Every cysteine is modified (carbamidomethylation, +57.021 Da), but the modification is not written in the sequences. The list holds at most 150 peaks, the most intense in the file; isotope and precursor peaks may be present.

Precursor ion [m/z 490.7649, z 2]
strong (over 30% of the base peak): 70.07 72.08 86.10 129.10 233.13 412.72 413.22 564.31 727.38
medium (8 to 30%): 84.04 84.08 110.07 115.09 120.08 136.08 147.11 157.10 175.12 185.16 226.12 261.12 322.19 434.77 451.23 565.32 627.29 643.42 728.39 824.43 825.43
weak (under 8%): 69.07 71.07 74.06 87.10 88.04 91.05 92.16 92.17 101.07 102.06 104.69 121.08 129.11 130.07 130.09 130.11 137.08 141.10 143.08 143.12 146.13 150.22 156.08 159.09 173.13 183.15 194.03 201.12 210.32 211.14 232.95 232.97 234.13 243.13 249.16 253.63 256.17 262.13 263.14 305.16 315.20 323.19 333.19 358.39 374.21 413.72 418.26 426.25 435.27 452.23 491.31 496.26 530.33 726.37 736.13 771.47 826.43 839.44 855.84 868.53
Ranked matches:
  GVPYLEFR (0.99)
Mods: none | Monoisotopic mass: 979.5127 Da | Mass error: +2.6 ppm | Backbone bonds with an ion: 6 of 7 | Taxon: Mus musculus | Measured neutral mass: 979.515 Da | Stretches of unproven order: G1-V2
Explained peaks:
175.12	y1
322.19	y2
451.23	y3
564.31	y4
727.38	y5
824.43	y6
412.72	y6++
157.10	b2
305.16	y2-NH3
129.10	a2
233.13	internal PY-CO
243.13	internal LE
261.12	internal PY
374.21	internal PYL
70.07	P immonium
72.08	V immonium
84.04	E-H2O immonium
86.10	L/I immonium
102.06	E immonium
120.08	F immonium
129.11	R immonium
136.08	Y immonium
71.07	P immonium isotope
87.10	L/I immonium isotope
121.08	F immonium isotope
137.08	Y immonium isotope
234.13	internal PY-CO isotope
262.13	internal PY isotope
323.19	y2 isotope
413.22	y6++ isotope
413.72	y6++ 2nd isotope
452.23	y3 isotope
565.32	y4 isotope
728.39	y5 isotope
825.43	y6 isotope
826.43	y6 2nd isotope

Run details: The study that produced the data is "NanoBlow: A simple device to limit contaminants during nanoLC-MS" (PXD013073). Sampled organism(s): Mus musculus. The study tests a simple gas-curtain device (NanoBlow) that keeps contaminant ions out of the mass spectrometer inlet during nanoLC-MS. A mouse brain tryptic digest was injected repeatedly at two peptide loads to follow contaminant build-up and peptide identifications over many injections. Sample conditions: material: brain tryptic digest; dose: 100 ng peptide injected. The enzyme used for digestion was trypsin. Note that the data were acquired on Q Exactive with HCD fragmentation.